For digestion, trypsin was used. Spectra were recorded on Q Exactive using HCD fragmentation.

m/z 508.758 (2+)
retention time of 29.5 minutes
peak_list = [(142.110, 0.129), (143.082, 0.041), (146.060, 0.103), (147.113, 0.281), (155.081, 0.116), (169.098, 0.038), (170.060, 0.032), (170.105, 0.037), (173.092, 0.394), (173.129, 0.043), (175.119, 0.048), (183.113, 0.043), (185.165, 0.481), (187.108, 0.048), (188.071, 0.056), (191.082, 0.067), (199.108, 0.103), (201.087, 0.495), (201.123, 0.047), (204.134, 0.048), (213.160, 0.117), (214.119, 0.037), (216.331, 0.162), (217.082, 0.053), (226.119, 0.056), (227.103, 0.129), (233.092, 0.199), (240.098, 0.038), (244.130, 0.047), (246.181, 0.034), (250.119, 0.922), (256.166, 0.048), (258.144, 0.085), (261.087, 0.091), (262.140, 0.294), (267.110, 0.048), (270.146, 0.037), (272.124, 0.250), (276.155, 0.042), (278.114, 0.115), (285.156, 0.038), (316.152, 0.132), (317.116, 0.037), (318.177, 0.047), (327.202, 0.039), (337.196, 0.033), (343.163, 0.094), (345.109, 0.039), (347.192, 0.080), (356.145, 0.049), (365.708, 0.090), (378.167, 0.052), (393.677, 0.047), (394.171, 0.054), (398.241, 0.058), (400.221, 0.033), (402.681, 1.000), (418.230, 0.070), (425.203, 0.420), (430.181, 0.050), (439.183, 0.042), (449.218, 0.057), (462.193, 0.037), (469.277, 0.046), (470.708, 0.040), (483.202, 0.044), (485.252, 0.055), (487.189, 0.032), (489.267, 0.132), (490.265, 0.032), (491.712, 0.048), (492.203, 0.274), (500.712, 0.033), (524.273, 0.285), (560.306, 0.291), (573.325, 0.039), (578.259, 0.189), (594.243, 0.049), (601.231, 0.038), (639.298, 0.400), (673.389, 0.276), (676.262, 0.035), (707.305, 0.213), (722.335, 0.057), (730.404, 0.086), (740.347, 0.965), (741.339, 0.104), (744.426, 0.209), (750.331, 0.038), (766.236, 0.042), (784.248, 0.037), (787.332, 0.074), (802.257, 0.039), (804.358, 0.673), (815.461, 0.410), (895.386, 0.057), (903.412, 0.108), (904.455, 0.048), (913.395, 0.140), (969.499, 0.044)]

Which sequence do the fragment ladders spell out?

Precursor neutral mass is 1015.501 Da (m/z 508.758, charge state 2+).

The y series goes from the C-terminus, and its starting value is water plus a proton (19.018):
y1 147.113: +128.095 = K
y2 204.134: +57.021 = G
y3 318.177: +114.043 = N
y4 449.218: +131.041 = M
y5 578.259: +129.041 = E
y6 707.305: +129.046 = E
y7 804.358: +97.053 = P
Whole peptide (MH+) minus the last y ion: 212.15 = possibly L/I + V

That gives [212.15 Da]PEEMNGK; these steps do not settle the rest.

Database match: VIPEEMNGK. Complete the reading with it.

212.15: VI, 212.152 by calculation
The peptide's calculated mass is 1015.501 Da.

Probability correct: 99%
Marked peaks: {"y1": 147.113, "y2": 204.134, "y3": 318.177, "y4": 449.218, "y5": 578.259, "y6": 707.305, "y7": 804.358, "y7++": 402.681, "b2": 213.160, "y2-NH3": 187.108, "y7-NH3": 787.332, "y7-H2O++": 393.677, "y7-NH3++": 394.171, "a2": 185.165, "internal PEE": 356.145, "internal PEEM": 487.189, "internal PEEMN": 601.231}
Probable second peptide in the scan: AEAALAAAAEK, 2+, precursor 508.27. Ions: b2 201.087, b3 272.124, y2 276.155, b4 343.163, y3 347.192, y4 418.230, y5 489.267, y6 560.306, y7 673.389, y8 744.426, y9 815.461